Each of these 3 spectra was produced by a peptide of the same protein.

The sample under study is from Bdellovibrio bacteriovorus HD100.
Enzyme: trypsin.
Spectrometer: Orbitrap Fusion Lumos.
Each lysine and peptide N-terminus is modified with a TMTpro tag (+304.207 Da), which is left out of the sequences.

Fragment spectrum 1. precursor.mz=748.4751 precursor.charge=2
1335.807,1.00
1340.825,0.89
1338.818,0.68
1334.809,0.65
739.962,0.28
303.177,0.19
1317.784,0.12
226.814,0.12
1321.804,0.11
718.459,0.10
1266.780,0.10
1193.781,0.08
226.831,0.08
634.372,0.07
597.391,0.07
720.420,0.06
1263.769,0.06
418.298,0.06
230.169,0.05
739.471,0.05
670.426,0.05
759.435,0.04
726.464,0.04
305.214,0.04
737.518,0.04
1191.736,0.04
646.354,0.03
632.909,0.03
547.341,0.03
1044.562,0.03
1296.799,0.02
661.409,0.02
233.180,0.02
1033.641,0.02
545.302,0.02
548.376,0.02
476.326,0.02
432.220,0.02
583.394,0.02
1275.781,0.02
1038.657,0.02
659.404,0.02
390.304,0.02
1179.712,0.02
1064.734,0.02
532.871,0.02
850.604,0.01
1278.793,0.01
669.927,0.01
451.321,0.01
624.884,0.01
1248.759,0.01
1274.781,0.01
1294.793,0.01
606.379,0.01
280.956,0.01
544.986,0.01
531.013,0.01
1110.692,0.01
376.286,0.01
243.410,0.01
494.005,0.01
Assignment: KLTLEAGR (secure, 99%)
Peak identities:
* 303.177 = y_3+
* 432.220 = y_4+
* 545.302 = y_5+
* 646.354 = y_6+
* 759.435 = y_7+
* 737.518 = b_1+
* 850.604 = b_2+
* 1064.734 = b_4+
* 532.871 = b_4++
* 1193.781 = b_5+
* 597.391 = b_5++
* 632.909 = b_6++
* 661.409 = b_7++
* 739.471 = precursor-H2O++
* 739.962 = precursor-NH3++
* 305.214 = tag ion

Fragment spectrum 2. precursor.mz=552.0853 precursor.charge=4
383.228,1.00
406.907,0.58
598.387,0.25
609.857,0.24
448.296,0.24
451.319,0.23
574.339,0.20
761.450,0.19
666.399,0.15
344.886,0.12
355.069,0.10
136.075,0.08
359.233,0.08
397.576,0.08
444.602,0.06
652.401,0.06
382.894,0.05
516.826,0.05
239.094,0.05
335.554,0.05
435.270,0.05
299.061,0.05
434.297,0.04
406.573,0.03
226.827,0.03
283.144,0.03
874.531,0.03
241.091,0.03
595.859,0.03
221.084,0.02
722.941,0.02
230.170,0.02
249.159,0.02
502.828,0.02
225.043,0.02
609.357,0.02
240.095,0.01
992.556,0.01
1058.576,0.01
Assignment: KSAHDALIYFK (secure, 99%)
Peak identities:
* 451.319 = y_1+
* 598.387 = y_2+
* 761.450 = y_3+
* 874.531 = y_4+
* 448.296 = b_3++
* 516.826 = b_4++
* 344.886 = b_4+++
* 574.339 = b_5++
* 383.228 = b_5+++
* 609.857 = b_6++
* 406.907 = b_6+++
* 666.399 = b_7++
* 444.602 = b_7+++
* 722.941 = b_8++
* 434.297 = y_1-NH3+
* 136.075 = immonium Y

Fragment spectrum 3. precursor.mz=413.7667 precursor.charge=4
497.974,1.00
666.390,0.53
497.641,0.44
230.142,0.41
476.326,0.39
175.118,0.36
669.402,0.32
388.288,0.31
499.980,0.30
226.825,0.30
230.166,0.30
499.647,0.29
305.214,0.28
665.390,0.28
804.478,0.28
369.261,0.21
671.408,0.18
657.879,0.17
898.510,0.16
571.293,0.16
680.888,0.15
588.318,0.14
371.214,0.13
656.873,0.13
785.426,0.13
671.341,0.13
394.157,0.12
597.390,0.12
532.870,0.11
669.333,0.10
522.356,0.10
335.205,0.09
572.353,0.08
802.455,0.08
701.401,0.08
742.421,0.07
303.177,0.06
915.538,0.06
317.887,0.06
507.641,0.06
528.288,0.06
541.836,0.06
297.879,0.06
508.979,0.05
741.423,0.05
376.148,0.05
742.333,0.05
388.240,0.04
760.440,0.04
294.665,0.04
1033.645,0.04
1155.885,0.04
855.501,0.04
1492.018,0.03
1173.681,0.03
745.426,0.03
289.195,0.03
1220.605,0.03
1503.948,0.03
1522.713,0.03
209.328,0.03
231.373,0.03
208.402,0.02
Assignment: KLTLEAGRR (secure, 99%)
Peak identities:
* 175.118 = y_1+
* 388.240 = y_3+
* 230.142 = y_4++
* 588.318 = y_5+
* 294.665 = y_5++
* 701.401 = y_6+
* 802.455 = y_7+
* 915.538 = y_8+
* 369.261 = b_1++
* 476.326 = b_3++
* 532.870 = b_4++
* 597.390 = b_5++
* 371.214 = y_3-NH3+
* 571.293 = y_5-NH3+
* 785.426 = y_7-NH3+
* 898.510 = y_8-NH3+
* 305.214 = tag ion

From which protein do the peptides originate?
Prepilin-type N-terminal cleavage/methylation domain-containing protein (Bd2724, Q6MJP6).

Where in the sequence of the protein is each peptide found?
KLTLEAGR (101-108), KLTLEAGRR (101-109), KSAHDALIYFK (308-318).

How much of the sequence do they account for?
Of 325 residues, they cover 20 (6%).